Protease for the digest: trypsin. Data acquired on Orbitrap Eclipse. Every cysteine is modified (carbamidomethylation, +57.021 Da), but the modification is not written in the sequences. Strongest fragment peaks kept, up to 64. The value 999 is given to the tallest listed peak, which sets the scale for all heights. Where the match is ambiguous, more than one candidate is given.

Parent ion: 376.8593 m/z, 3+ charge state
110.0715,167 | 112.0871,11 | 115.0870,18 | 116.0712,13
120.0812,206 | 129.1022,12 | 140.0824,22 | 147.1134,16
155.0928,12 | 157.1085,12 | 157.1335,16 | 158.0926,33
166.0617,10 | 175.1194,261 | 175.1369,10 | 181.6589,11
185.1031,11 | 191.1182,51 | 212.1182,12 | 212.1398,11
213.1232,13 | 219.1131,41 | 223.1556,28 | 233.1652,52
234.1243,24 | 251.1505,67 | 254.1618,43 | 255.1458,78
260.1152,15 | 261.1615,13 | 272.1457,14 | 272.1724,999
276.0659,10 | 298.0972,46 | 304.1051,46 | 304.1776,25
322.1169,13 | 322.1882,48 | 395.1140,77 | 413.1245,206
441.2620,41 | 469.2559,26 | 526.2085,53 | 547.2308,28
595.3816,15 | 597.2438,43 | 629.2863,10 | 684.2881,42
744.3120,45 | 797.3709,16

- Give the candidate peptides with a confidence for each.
  IFALHCDPR
Confidence: 99%

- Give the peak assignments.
  110.0715 imm H; 112.0871 imm R-NH3; 120.0812 imm F; 157.1085 y1-H2O; 158.0926 y1-NH3; 175.1194 y1; 191.1182 internal FA-CO; 219.1131 internal FA; 223.1556 internal LH-CO; 233.1652 a2; 251.1505 internal LH; 254.1618 y2-H2O; 255.1458 y2-NH3; 261.1615 b2; 272.1724 y2; 276.0659 internal CD; 298.0972 internal HC; 322.1882 internal ALH; 413.1245 internal HCD; 469.2559 internal FALH; 526.2085 internal LHCD; 547.2308 y4; 684.2881 y5; 797.3709 y6